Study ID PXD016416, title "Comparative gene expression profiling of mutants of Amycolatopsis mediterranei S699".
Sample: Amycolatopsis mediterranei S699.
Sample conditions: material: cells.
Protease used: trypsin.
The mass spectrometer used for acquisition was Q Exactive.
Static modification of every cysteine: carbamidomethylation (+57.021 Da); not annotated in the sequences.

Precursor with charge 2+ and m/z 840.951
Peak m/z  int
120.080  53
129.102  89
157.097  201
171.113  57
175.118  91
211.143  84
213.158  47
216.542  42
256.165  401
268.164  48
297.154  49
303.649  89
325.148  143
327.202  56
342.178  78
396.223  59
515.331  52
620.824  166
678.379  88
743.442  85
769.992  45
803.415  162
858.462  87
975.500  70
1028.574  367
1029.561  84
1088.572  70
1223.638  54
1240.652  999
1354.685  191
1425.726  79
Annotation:
ion	m/z
y1	175.118
y4	515.331
y6	743.442
y7	858.462
y9	1028.574
y11	1240.652
y11(2+)	620.824
y12	1354.685
y13	1425.726
b2	157.097
b3	256.165
b4	327.202
y11-17	1223.638
a2	129.102
int VA	171.113
Proposed peptide: GVVANPDGLDVENLLR [very high]
Modified residues: none
Molecular formula: C72H121N21O25
Monoisotopic mass: 1679.8842 Da
Intensity explained: 71%
Cleavages seen: 9 of 15
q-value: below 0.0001
Residues the ladder does not order: G1-V2, P6-D7, G8-L9, V11-E12, N13-L15